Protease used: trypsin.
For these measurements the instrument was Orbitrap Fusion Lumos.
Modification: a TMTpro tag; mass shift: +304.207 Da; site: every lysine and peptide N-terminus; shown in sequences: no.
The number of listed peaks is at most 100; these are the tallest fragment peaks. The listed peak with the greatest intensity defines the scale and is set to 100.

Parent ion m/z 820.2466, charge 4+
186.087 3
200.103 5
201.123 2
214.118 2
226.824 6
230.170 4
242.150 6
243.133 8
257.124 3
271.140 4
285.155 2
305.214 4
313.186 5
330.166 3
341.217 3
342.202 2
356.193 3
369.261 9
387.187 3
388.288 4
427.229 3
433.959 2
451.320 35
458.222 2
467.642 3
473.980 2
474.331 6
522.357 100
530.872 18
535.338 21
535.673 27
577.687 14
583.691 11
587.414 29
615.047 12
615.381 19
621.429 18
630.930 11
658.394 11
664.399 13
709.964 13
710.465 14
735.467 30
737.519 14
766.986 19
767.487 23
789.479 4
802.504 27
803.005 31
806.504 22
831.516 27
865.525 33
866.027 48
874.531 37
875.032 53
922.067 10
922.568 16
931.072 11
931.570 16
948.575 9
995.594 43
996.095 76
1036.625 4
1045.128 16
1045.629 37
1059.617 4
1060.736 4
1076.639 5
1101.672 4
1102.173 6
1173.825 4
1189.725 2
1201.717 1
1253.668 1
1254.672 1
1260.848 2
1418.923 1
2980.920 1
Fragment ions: 451.320 [y1+], 522.357 [y2+], 621.429 [y3+], 735.467 [y4+], 806.504 [y5+], 948.575 [y7+], 1076.639 [y8+], 1189.725 [y9+], 737.519 [b1+], 369.261 [b1++], 474.331 [b3++], 1060.736 [b4+], 530.872 [b4++], 1173.825 [b5+], 587.414 [b5++], 1260.848 [b6+], 630.930 [b6++], 1418.923 [b8+], 709.964 [b8++], 766.986 [b9++], 802.504 [b10++], 874.531 [b12++], 931.072 [b13++], 995.594 [b14++], 1045.128 [b15++], 1101.672 [b16++], 789.479 [y5-NH3+], 1059.617 [y8-NH3+], 865.525 [b12-H2O++], 922.067 [b13-H2O++], 922.568 [b13-NH3++], 186.087 [int NA], 200.103 [int QA], 201.123 [int IS], 214.118 [int NV], 242.150 [int IQ], 243.133 [int LE], 257.124 [int AAN], 271.140 [int QAA], 285.155 [int ANV], 313.186 [int IQA], 330.166 [int SLE], 341.217 [int VIQ], 342.202 [int LEV], 356.193 [int AANV], 387.187 [int GSLE], 305.214 [whole tag], 710.465 [b8++ iso1], 767.487 [b9++ iso1], 803.005 [b10++ iso1], 866.027 [b12-H2O++ iso1], 875.032 [b12++ iso1], 931.570 [b13++ iso1], 996.095 [b14++ iso1], 1045.629 [b15++ iso1], 1102.173 [b16++ iso1]
Candidates:
1) KPLIISGTNAGSLEVIQAAANVAK [99%]
Elemental formula: C128[13C]21H256N32[15N]6O42
Precursor mass error: -0.5 ppm
Matched intensity: 83%
Cleavages seen: 19 of 23
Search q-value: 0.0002
Order not fixed by the main ion series: P2-L3, G7-T8, G11-S12